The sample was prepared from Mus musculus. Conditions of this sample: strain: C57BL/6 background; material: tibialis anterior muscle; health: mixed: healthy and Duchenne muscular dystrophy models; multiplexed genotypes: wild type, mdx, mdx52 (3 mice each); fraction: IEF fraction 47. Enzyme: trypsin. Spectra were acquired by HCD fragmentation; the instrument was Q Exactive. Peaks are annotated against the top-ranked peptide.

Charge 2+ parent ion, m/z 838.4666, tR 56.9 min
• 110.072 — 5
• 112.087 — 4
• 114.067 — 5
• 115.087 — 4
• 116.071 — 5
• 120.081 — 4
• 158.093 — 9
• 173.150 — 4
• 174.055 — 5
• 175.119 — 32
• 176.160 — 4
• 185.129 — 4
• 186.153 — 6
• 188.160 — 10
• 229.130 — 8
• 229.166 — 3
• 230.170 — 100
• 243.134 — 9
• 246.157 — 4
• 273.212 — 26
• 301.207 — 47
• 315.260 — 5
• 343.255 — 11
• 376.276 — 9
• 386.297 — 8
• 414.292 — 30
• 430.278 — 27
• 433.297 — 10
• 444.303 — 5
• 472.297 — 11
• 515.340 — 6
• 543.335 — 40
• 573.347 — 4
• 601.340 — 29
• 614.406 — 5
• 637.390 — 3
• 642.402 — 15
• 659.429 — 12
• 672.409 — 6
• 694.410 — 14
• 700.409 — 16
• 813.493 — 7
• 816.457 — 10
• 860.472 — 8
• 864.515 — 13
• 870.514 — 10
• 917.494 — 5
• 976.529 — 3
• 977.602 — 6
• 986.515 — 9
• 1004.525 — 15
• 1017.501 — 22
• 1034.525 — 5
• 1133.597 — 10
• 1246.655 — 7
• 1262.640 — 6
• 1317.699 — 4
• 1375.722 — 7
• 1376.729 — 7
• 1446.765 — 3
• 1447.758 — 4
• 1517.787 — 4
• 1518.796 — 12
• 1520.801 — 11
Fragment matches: immonium R-NH3 at 112.087; y1-NH3 at 158.093; y1 at 175.119; internal AL at 185.129; y2-NH3 at 229.130; tag ion at 230.170; internal LE at 243.134; y2 at 246.157; a1 at 273.212; b1 at 301.207; a2 at 386.297; b2 at 414.292; y4 at 430.278; a3 at 515.340; b3 at 543.335; a4 at 614.406; b4 at 642.402; y6 at 672.409; y8 at 816.457; b5 at 860.472; b6 at 917.494; a7 at 976.529; b7-H2O at 986.515; b7 at 1004.525; y9-NH3 at 1017.501; y9 at 1034.525; y10 at 1133.597; b9 at 1246.655; y11 at 1262.640; b10 at 1317.699; y12 at 1375.722; y12 isotope at 1376.729
Proposed peptides:
* [+229.1629]-ALEVW[+31.9898]GSLEALAR (90%)
Modified residues: a TMT 6/10/11-plex tag on the N-terminus and dioxidation on W5
Calculated monoisotopic mass: 1674.9144 Da
Precursor error: +2.5 ppm
Measured neutral mass: 1674.919 Da